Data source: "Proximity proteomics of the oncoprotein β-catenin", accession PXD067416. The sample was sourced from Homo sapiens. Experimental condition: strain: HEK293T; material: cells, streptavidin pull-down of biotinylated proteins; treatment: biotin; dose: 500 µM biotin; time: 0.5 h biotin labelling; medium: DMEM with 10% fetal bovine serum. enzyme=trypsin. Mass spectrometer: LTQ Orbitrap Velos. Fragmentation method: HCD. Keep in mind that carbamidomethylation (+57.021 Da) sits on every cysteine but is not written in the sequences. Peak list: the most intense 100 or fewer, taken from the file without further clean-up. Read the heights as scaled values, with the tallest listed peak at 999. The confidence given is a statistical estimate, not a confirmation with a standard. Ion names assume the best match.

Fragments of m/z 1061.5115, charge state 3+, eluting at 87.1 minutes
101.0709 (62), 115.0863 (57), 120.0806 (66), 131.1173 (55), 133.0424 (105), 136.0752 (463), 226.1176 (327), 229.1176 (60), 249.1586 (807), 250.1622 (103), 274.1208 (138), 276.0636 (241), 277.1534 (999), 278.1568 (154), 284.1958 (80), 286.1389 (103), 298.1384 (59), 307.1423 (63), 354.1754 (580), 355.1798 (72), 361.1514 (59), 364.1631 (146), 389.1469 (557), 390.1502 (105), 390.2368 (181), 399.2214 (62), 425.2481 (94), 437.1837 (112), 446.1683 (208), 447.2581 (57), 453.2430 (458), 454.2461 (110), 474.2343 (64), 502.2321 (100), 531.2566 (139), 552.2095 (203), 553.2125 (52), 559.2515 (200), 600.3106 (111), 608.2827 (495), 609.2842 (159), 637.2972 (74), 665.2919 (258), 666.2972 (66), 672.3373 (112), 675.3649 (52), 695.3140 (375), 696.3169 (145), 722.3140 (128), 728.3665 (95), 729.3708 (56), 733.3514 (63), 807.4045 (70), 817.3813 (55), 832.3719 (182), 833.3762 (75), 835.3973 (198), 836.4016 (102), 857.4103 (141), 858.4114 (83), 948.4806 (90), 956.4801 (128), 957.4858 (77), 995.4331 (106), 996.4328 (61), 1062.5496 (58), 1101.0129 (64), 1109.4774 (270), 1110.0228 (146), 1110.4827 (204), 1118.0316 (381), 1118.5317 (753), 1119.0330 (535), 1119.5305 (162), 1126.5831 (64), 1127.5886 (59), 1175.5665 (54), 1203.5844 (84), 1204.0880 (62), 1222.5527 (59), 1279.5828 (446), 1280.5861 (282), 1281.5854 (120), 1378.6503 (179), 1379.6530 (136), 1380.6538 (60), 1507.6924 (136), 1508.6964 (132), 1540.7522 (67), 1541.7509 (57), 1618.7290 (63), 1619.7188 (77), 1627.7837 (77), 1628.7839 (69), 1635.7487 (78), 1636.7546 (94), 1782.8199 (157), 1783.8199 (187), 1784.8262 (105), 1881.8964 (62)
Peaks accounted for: 307.14 y2; 364.16 y3; 608.28 y5; 695.31 y6; 832.37 y7; 995.43 y8; 1109.48 y9; 1222.55 y10; 1279.58 y11; 1378.65 y12; 1507.69 y13; 1635.75 y14; 1782.82 y15; 1881.90 y16; 1118.03 y19 2+; 277.15 b2; 390.24 b3; 665.29 b5; 835.40 b7; 948.48 b8; 1618.73 y14-NH3; 817.38 b7-H2O; 249.16 a2; 637.30 a5; 807.40 a7; 226.12 int PQ; 229.12 int DI; 274.12 int LC; 276.06 int CD; 284.20 int IGI; 286.14 int DIG; 354.18 int PQQ; 389.15 int LCD; 399.22 int DIGI; 437.18 int YLC; 446.17 int CDIG; 453.24 int PQQV; 502.23 int LCDI; 552.21 int YLCD; 600.31 int PQQVF; 728.37 int PQQVFQ; 101.07 imm(Q); 120.08 imm(F); 133.04 imm(C(cam)); 136.08 imm(Y); 250.16 a2 iso1; 278.16 b2 iso1; 355.18 int PQQ iso1; 390.15 int LCD iso1; 454.25 int PQQV iso1; 553.21 int YLCD iso1; 609.28 y5 iso1; 666.30 b5 iso1; 696.32 y6 iso1; 729.37 int PQQVFQ iso1; 833.38 y7 iso1; 836.40 b7 iso1; 996.43 y8 iso1; 1110.48 y9 iso1; 1118.53 y19 2+ iso1; 1119.03 y19 2+ iso2; 1119.53 y19 2+ iso3; 1280.59 y11 iso1; 1281.59 y11 iso2; 1379.65 y12 iso1; 1380.65 y12 iso2; 1508.70 y13 iso1; 1619.72 y14-NH3 iso1; 1636.75 y14 iso1; 1783.82 y15 iso1; 1784.83 y15 iso2
Plausible peptides:
- IYLCDIGIPQQVFQEVGINYHSPFGCK (confidence 0.90)
Molecular formula: C145H216N36O41S2
Calculated mass: 3181.5365 Da
Precursor error: -7.5 ppm
Matched intensity: 85%
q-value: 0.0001
Organism: Homo sapiens
Precursor neutral mass: 3181.513 Da
Order taken from the database: I1-Y2, C4-D5, I6-G7, P9-Q11, P23-F24, C26-K27